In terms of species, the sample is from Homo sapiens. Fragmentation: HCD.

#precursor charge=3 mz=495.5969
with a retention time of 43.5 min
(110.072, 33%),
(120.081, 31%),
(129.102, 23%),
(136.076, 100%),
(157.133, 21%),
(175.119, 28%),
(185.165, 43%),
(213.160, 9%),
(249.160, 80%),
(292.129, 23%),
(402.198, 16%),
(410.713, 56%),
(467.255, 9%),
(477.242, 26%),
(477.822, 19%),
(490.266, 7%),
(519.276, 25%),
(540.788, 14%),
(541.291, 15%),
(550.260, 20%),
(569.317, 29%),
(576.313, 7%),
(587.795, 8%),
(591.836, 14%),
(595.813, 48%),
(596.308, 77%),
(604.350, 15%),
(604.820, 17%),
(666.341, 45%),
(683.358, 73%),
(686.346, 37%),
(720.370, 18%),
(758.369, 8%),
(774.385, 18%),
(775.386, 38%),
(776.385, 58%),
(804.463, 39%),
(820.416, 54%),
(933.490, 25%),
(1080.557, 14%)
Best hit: LYQFLHNGSHLR (confidence 99%)
Modified residues: none
Theoretical neutral mass: 1483.7684 Da
Precursor mass error: +0.3 ppm
Intensity explained: 66%
Cleavages seen: 8 of 11
Ions assigned: 110.07 H immonium, 120.08 F immonium, 136.08 Y immonium, 175.12 y1, 249.16 a2, 292.13 internal-YQ, 402.20 y7-NH3^2, 410.71 y7^2, 467.26 y8^2, 540.79 y9^2, 541.29 y9^2 isotope, 569.32 y5, 595.81 y10-H2O^2, 596.31 y10-NH3^2, 604.82 y10^2, 666.34 y6-NH3, 683.36 y6, 686.35 y11^2, 820.42 y7, 933.49 y8, 1080.56 y9